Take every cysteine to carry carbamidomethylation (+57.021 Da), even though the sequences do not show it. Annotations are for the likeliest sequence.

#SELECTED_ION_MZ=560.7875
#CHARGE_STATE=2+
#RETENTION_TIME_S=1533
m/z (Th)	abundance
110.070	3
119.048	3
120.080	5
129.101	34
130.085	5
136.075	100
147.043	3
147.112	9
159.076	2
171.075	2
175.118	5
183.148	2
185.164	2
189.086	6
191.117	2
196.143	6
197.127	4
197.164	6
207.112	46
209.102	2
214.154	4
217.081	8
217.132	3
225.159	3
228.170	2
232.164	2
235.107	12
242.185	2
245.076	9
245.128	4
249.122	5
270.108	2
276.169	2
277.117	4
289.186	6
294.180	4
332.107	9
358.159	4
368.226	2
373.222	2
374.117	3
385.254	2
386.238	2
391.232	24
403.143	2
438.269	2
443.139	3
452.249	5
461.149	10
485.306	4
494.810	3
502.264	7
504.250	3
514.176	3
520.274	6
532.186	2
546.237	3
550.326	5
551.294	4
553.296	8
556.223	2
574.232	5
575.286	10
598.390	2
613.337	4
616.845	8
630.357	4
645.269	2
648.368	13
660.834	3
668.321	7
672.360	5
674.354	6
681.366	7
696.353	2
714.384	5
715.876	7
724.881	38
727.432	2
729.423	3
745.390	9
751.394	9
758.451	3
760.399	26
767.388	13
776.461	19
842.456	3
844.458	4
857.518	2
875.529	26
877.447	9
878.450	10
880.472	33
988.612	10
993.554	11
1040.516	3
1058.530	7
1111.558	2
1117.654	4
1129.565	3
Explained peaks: y1 at 175.118 | y4 at 504.250 | y5 at 575.286 | y6 at 674.354 | y7 at 745.390 | y8 at 844.458 | b2 at 277.117 | a2 at 249.122 | immonium F at 120.080
Possible identities:
1) EFVAVASQNR (90%)
Formula: C48H77N15O16
Calculated mass: 1119.5673 Da
Intensity explained: 6%
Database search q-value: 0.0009
Protein match: Thioredoxin-related protein-like protein (Fjoh_2780, A5FG66)
Location: 218-227
Likely co-fragmented peptide: YASEDEIVKKEPFK (3+), giving y1 at 147.112 | b2 at 235.107 | y2 at 294.180 | y3 at 391.232 | y4 at 520.274 | y5 at 648.368 | y6 at 776.461 | y7 at 875.529 | y8 at 988.612 | y9 at 1117.654

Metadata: Source organism: Flavobacterium johnsoniae UW101. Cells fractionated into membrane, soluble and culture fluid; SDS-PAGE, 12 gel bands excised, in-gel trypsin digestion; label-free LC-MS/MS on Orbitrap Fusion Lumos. Conditions of this sample: strain: UW101; material: soluble fraction; extract: SDS-PAGE gel bands, trypsin digest. The proteins underwent trypsin digestion. Instrument for these spectra: Orbitrap Fusion Lumos.